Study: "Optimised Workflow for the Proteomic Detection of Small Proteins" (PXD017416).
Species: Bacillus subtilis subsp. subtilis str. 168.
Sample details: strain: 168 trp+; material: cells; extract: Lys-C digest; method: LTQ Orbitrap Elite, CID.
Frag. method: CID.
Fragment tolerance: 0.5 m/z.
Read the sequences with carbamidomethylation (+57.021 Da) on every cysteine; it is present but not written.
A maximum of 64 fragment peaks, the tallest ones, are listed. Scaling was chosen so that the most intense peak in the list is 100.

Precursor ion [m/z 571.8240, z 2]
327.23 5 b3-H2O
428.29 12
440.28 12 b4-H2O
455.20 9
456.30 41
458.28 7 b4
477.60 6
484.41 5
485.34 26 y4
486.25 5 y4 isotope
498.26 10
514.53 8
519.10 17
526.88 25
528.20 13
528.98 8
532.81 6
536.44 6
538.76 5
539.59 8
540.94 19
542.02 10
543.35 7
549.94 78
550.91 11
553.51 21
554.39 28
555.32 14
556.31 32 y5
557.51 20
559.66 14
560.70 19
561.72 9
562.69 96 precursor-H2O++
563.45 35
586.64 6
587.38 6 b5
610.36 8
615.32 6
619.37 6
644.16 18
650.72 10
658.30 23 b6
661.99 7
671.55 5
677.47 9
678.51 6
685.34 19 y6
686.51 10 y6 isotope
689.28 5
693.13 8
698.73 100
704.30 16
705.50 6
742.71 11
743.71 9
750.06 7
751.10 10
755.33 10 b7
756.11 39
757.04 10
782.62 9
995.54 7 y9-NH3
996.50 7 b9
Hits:
  (+43.01)-SITLEAPIQK: 0.80
Neutral mass: 1141.633 Da